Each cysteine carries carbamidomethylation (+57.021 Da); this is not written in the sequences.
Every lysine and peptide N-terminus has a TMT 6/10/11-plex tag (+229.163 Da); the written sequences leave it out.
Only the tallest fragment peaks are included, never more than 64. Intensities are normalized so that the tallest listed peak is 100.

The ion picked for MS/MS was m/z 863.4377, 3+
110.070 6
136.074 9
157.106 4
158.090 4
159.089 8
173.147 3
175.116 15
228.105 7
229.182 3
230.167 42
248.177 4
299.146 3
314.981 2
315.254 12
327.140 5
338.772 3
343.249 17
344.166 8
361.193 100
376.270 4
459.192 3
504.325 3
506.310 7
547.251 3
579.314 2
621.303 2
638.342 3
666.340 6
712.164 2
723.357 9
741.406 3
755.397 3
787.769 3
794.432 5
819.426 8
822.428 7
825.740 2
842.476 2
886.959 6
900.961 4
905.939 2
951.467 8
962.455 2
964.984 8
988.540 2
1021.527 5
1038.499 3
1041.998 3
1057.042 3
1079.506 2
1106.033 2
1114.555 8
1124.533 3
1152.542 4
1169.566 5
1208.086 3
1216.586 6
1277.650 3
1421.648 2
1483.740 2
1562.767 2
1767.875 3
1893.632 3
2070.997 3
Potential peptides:
1. LYCGVESNKQYQLADWR	very high, 99%
Chemical formula: C110[13C]8H180N28[15N]2O33S
Theoretical neutral mass: 2587.3259 Da
Error: -13.4 ppm
Share of listed intensity explained: 75%
Bond coverage: 16 of 16
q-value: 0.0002
Protein match: Exosome complex component 10 (Exosc10, P56960)
Position in protein: 409-425
Taxon: Mus musculus
Fragment assignments:
mz,ion
175.116,y1
361.193,y2
547.251,y4
1079.506,y8
1041.998,y15^2
343.249,b1
506.310,b2
666.340,b3
723.357,b4
822.428,b5
951.467,b6
1038.499,b7
1152.542,b8
755.397,b9^2
819.426,b10^2
900.961,b11^2
964.984,b12^2
1021.527,b13^2
1057.042,b14^2
1114.555,b15^2
157.106,y1-H2O
158.090,y1-NH3
344.166,y2-NH3
459.192,y3-NH3
1106.033,b15-NH3^2
315.254,a1
638.342,a3
794.432,a5
136.074,Imm-Y
159.089,Imm-W
230.167,cleaved tag

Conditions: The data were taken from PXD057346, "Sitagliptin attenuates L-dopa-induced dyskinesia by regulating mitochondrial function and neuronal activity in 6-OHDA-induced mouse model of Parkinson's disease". Biological source: Mus musculus. Conditions of this sample: run type: fraction series; material: striatum; mixed conditions: vehicle + L-dopa and sitagliptin + L-dopa; fraction: fraction 11. The peptides result from digestion with trypsin. Spectra were recorded on Orbitrap Exploris 240 using HCD fragmentation.